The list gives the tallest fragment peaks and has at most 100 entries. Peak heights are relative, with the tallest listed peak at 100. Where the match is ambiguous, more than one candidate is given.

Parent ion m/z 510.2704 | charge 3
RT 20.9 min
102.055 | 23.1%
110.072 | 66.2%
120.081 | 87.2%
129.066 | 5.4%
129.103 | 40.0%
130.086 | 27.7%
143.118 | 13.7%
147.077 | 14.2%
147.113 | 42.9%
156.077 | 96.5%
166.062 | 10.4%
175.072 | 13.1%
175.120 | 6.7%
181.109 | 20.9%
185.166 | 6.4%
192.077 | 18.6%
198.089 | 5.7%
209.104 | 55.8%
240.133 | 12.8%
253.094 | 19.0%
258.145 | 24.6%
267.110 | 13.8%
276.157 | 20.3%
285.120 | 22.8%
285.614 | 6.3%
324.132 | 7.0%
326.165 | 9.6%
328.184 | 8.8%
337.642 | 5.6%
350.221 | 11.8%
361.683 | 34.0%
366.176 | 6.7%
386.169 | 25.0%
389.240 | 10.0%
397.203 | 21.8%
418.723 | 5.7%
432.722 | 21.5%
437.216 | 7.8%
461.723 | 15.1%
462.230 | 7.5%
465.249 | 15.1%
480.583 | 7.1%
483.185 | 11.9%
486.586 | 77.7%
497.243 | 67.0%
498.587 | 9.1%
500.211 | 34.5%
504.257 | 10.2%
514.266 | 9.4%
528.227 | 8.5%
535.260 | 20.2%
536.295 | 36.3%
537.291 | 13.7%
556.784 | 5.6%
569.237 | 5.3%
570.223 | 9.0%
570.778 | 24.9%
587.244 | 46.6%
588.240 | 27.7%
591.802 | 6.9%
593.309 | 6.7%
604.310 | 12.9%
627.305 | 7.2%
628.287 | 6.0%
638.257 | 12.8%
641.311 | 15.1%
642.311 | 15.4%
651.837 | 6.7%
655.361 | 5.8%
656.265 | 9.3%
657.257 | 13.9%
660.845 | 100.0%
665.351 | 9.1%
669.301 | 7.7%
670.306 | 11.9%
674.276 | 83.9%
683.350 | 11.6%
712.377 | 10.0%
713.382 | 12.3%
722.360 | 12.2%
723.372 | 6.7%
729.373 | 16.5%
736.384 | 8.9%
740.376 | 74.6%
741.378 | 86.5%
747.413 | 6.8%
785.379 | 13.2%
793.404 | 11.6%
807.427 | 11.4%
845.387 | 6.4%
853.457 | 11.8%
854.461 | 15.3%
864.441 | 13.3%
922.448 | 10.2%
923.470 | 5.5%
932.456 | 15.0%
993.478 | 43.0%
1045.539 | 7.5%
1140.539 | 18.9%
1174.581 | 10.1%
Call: AHLREDAAEFLEK, probability 90%
Modifications: none; Molecular formula: C67H105N19O22; Theoretical neutral mass: 1527.7682 Da; Precursor mass error: +13.9 ppm; Intensity explained: 48%; Backbone bonds with an ion: 11 of 12; From protein: Chaperone protein HtpG (htpG, Q728G0); Location: 184-196
Fragment matches: 102.055 (imm. E), 110.072 (imm. H), 120.081 (imm. F), 129.103 (y1-18), 130.086 (y1-17), 147.113 (y1), 181.109 (a2), 209.104 (b2), 258.145 (y2-18), 276.157 (y2), 361.683 (b6^2), 389.240 (y3), 397.203 (b7^2), 432.722 (b8^2), 486.586 (y12^3), 497.243 (b9^2), 504.257 (prec-18^3), 514.266 (int LRED), 536.295 (int HLRE), 570.778 (b10^2), 604.310 (y10^2), 651.837 (y11-18^2), 660.845 (y11^2), 665.351 (y5), 722.360 (b6), 729.373 (y12^2), 736.384 (y6), 793.404 (b7), 807.427 (y7), 864.441 (b8), 922.448 (y8), 993.478 (b9), 1140.539 (b10)
Probably mixed in: VLHDAFGLSSNTEH (3+, m/z 509.58): 156.077 (y1), 285.120 (y2), 350.221 (b3), 386.169 (y3), 465.249 (b4), 500.211 (y4), 587.244 (y5), 674.276 (y6), 683.350 (b6), 740.376 (b7), 853.457 (b8)

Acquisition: Species in the dataset: Nitratidesulfovibrio vulgaris str. Hildenborough and Methanococcus maripaludis S2. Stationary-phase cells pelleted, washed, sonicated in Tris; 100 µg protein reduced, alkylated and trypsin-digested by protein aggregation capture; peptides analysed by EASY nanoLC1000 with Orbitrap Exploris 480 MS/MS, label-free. Conditions of this sample: material: whole cells; medium: CCMA medium, anaerobic, 37 °C; time: stationary phase. Enzymatic digestion was performed using trypsin. Spectra from Orbitrap Exploris 480, fragmentation method HCD.